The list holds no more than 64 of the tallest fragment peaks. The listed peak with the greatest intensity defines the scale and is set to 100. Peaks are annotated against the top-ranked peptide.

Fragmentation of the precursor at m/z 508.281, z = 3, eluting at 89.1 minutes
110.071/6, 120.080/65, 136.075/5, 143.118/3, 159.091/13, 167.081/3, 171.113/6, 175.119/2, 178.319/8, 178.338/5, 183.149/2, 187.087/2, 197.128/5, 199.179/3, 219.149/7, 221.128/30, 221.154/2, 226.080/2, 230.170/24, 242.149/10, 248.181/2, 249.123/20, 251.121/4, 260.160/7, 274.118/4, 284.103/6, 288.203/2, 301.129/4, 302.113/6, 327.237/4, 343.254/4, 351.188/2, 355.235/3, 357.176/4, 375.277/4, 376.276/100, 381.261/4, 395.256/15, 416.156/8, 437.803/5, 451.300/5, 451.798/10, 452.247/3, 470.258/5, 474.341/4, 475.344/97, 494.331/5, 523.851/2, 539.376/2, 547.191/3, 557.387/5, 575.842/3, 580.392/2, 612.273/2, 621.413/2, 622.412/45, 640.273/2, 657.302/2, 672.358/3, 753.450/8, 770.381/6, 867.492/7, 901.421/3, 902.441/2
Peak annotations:
376.28 y1 +K[TMT6plex]
475.34 y2 +V
622.41 y3 +F
753.45 y4 +M
867.49 y5 +N
242.15 b3 +AGL
355.24 b4 +I
470.26 b5 +D
770.38 b7 +WN
901.42 b8 +M
452.25 b5-H2O
327.24 a4
143.12 int GL-CO
171.11 int GL
274.12 int DW-CO
301.13 int WN
302.11 int DW
416.16 int DWN
547.19 int DWNM
120.08 Imm-F
159.09 Imm-W
230.17 intact tag
Best hit: AGLIDWNMFVK[TMT6plex] (prob. 99%)
PTMs: a TMT 6/10/11-plex tag on K11
Calculated mass: 1521.8217 Da
Bonds covered: 8 of 10
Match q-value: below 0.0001
Protein: Periplakin (PPL, O60437)
Residues: 1677-1687
Taxon: Homo sapiens
Measured neutral mass: 1521.821 Da
Order taken from the database: A1-L3

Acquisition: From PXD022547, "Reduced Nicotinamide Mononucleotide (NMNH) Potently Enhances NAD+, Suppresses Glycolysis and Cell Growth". Organism of origin: Homo sapiens. Experimental condition: material: cultured cells. Protein digestion was performed with trypsin. How were the spectra acquired? On Orbitrap Fusion Lumos, using HCD.